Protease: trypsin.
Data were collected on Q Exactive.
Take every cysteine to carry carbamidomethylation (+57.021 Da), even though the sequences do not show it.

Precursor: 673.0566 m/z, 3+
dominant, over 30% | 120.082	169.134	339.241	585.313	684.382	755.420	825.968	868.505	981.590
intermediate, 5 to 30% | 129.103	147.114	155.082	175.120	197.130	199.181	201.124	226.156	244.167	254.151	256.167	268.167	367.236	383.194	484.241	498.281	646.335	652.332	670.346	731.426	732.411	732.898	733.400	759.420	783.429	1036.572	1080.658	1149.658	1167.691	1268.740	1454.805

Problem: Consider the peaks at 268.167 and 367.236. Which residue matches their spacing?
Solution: It works out to 99.069, which fits valine (V) (residue mass 99.068).

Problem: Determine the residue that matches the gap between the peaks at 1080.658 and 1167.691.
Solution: The distance between the peaks is 87.033, which fits the residue mass of serine (S), 87.032.

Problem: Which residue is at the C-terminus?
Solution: R (arginine).

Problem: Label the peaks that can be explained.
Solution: 175.12 is y1, 498.28 is y4, 585.31 is y5, 684.38 is y6, 755.42 is y7, 868.51 is y8, 981.59 is y9, 1080.66 is y10, 1167.69 is y11, 1268.74 is y12, 1454.81 is y14, 825.97 is y16++, 268.17 is b3, 367.24 is b4, 1036.57 is b11, 1149.66 is b12, 339.24 is a4, 155.08 is internal-GP, 169.13 is internal-PV-CO, 197.13 is internal-PV, 254.15 is internal-GPV, 383.19 is internal-PVGE, 484.24 is internal-PVGET

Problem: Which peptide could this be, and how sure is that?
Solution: LGPVPVGETSVLIAVSSVHR
Probability: 0.99